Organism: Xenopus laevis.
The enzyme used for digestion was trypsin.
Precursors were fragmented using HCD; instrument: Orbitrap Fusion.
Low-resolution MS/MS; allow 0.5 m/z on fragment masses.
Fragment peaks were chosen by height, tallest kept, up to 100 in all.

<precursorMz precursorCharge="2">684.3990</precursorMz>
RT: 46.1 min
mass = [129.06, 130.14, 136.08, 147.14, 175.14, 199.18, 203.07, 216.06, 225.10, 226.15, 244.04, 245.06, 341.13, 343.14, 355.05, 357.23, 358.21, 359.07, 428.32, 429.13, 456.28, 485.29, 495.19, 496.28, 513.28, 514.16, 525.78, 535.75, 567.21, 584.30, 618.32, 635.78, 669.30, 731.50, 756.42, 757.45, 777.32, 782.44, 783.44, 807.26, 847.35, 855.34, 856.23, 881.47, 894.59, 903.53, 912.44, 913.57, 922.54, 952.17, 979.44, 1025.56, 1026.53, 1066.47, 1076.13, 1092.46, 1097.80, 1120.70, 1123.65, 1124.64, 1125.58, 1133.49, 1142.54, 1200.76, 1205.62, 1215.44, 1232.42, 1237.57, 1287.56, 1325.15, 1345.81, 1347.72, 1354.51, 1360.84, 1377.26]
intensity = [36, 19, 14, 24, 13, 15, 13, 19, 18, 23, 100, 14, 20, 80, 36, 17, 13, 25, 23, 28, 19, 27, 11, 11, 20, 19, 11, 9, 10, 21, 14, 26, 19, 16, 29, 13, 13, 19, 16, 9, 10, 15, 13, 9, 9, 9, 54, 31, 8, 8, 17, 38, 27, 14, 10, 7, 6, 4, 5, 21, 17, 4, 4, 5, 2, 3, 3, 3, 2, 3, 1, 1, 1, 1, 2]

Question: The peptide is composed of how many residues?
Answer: A total of 13 residues.

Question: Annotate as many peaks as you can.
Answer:
- 147.14: y1 +K
- 357.23: y3 +LP
- 485.29: y4 +K
- 584.30: y5 +V
- 756.42: y7 +GD
- 912.44: y9 +GV
- 1025.56: y10 +L
- 1124.64: y11 +V
- 343.14: b3 +NEV
- 456.28: b4 +L
- 669.30: b7 +GVG
- 129.06: y1-H2O
- 226.15: y2-H2O
- 495.19: b5-H2O
- 216.06: a2
- 244.04: b2 or y2
- 428.32: y8^2 or a4
- 513.28: b5 or y10^2
- 855.34: y8 or a9
- 757.45: y7 13C
- 913.57: y9 13C
- 1026.53: y10 13C
- 1125.58: y11 13C

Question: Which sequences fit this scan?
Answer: NEVLGVGDVKLPK 0.99

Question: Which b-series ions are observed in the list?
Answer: b3, b4 and b7.

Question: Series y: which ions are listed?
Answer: y1, y3, y4, y5, y7, y9, y10 and y11.